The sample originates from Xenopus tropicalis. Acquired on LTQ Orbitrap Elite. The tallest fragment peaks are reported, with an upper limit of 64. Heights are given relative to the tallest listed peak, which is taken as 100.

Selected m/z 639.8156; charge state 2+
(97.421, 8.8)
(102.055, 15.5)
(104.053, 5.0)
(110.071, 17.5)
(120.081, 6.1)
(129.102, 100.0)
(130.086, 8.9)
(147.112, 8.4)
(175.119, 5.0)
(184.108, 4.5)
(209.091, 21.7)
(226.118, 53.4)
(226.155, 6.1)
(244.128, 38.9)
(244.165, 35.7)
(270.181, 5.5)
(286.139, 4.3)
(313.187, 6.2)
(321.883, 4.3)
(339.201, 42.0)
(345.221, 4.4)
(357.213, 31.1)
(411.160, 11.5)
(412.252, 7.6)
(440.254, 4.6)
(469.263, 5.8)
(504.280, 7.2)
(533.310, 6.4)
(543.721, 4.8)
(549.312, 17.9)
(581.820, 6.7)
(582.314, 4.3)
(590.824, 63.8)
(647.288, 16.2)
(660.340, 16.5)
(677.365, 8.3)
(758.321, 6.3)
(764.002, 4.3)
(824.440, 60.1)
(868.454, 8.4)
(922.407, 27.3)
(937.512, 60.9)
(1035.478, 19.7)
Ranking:
1) DKLFQHVS(ph)PK [firm]
Modifications: phosphorylation on S8
Formula: C55H88N15O18P
Theoretical neutral mass: 1277.6169 Da
Precursor error: -0.2 ppm
Matched intensity: 77%
Cleavages seen: 7 of 9
Order taken from the database: D1-K2, H6-V7
Marked peaks:
m/z 147.11: y1
m/z 244.17: y2
m/z 411.16: y3
m/z 647.29: y5
m/z 922.41: y7
m/z 244.13: b2
m/z 357.21: b3
m/z 504.28: b4
m/z 868.45: b7
m/z 1035.48: b8
m/z 129.10: y1-H2O
m/z 130.09: y1-NH3
m/z 226.16: y2-H2O
m/z 313.19: y3-H3PO4
m/z 412.25: y4-H3PO4
m/z 549.31: y5-H3PO4
m/z 677.37: y6-H3PO4
m/z 758.32: y6-NH3
m/z 824.44: y7-H3PO4
m/z 533.31: y9-H3PO4^2+
m/z 226.12: b2-H2O
m/z 339.20: b3-H2O
m/z 590.82: p-H3PO4^2+
m/z 110.07: immonium H
m/z 120.08: immonium F